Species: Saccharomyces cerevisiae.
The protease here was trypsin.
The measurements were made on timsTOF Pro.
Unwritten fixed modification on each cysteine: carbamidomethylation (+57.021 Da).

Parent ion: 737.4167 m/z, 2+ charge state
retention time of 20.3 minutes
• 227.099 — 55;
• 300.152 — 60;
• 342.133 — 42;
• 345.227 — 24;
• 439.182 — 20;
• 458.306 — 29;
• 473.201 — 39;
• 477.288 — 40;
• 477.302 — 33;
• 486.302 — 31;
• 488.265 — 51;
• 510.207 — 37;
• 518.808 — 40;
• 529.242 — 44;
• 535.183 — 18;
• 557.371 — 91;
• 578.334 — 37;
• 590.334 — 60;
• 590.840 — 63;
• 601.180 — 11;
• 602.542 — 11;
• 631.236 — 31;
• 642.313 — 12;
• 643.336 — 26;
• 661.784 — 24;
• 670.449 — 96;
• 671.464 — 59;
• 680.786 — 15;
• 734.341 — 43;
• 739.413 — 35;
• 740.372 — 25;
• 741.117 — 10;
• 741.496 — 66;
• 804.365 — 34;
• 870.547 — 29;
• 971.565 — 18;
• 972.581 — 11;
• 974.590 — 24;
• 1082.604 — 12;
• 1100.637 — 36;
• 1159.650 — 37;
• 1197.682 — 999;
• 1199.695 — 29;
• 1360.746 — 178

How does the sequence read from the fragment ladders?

Taking the precursor at m/z 737.4167 with its charge of 2+, we get a neutral mass of 1472.819 Da.

y-ion series, C-terminus onward, starting at 19.018 (water plus a proton):
y ion 345.227: +326.209 = residues not identified by this step
y ion 458.306: +113.079 = L/I
y ion 557.371: +99.065 = V
y ion 670.449: +113.078 = L/I
y ion 741.496: +71.047 = A
y ion 870.547: +129.051 = E
y ion 1100.637: +230.090 = a mass that would fit E + T, or M + V
y ion 1197.682: +97.045 = P
y ion 1360.746: +163.064 = Y
The gap from the last y ion to the whole peptide (MH+) is 113.08, which corresponds to L/I

Result: LYP[230.090 Da]EALVL[326.209 Da], incomplete where a mass is shown. Any L could be I.

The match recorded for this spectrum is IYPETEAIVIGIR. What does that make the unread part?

- ET: calculated 230.090, observed 230.090
- GIR: calculated 326.207, observed 326.209
Total: 1472.824 Da calculated, 1472.819 Da from the precursor.

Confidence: almost certain, 99%
Peak assignments:
  345.227 y3
  458.306 y4
  477.288 y9-18(2+)
  486.302 y9(2+)
  557.371 y5
  590.334 y11-18(2+)
  590.840 y11-17(2+)
  670.449 y6
  741.496 y7
  804.365 b7
  870.547 y8
  1082.604 y10-18
  1100.637 y10
  1197.682 y11
  1360.746 y12